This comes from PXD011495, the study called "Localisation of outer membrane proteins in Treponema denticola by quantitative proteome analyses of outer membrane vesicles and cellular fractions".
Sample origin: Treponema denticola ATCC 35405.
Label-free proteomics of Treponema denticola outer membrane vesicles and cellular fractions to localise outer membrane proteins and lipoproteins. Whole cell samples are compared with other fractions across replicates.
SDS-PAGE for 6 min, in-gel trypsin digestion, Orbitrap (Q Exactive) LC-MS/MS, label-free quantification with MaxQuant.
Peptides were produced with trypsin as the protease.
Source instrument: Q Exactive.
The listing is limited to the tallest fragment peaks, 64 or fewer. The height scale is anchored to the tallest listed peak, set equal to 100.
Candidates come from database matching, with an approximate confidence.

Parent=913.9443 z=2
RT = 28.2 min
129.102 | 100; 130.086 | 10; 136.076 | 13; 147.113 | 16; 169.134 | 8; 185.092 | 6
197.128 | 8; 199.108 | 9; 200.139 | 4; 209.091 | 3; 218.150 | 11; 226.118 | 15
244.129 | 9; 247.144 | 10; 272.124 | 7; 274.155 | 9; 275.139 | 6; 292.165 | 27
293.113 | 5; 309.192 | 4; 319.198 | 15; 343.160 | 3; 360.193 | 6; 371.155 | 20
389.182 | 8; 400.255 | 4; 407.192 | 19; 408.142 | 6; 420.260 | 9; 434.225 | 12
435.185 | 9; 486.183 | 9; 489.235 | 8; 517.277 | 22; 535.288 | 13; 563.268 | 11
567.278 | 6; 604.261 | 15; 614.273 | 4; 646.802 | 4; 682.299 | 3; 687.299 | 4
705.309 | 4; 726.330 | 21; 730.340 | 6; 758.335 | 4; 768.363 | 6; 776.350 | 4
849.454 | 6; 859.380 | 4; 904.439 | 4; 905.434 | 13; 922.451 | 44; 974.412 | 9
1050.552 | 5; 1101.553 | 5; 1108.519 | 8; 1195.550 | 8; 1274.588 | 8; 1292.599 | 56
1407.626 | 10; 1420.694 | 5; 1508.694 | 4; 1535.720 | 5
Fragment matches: 147.113 -> y1 +K; 218.150 -> y2 +A; 319.198 -> y3 +T; 434.225 -> y4 +D; 563.268 -> y5 +E; 726.330 -> y6 +Y; 922.451 -> y8 +PV; 1108.519 -> y10 +GE; 1195.550 -> y11 +S; 1292.599 -> y12 +P; 646.802 -> y12++; 1407.626 -> y13 +D; 1535.720 -> y14 +K; 768.363 -> y14++; 292.165 -> b2 +KY; 420.260 -> b3 +K; 535.288 -> b4 +D; 905.434 -> b8; 1101.553 -> b10 +PV; 1508.694 -> b13 +YED; 129.102 -> y1-H2O; 130.086 -> y1-NH3; 200.139 -> y2-H2O; 904.439 -> y8-H2O; 1274.588 -> y12-H2O; 274.155 -> b2-H2O; 275.139 -> b2-NH3; 517.277 -> b4-H2O; 169.134 -> internal PV-CO; 185.092 -> internal PS; 197.128 -> internal PV; 244.129 -> internal KD; 293.113 -> internal YE; 360.193 -> internal PVY; 371.155 -> internal PSGE; 407.192 -> internal YKD; 408.142 -> internal YED; 489.235 -> internal EPVY; 567.278 -> internal PSGEPV; 604.261 -> internal PVYED; 705.309 -> internal PVYEDT; 136.076 -> immonium Y
Rank 1: KYKDPSGEPVYEDTAK
How sure: secure, 99%
Modified residues: none
Calculated monoisotopic mass: 1825.8734 Da
Explained intensity: 82%
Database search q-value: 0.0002
Protein match: Cytoplasmic filament protein A (cfpA, Q73PF7)
Location: 453-468
Precursor neutral mass: 1825.874 Da
Order not shown by the fragments: K1-Y2, G7-E8, P9-V10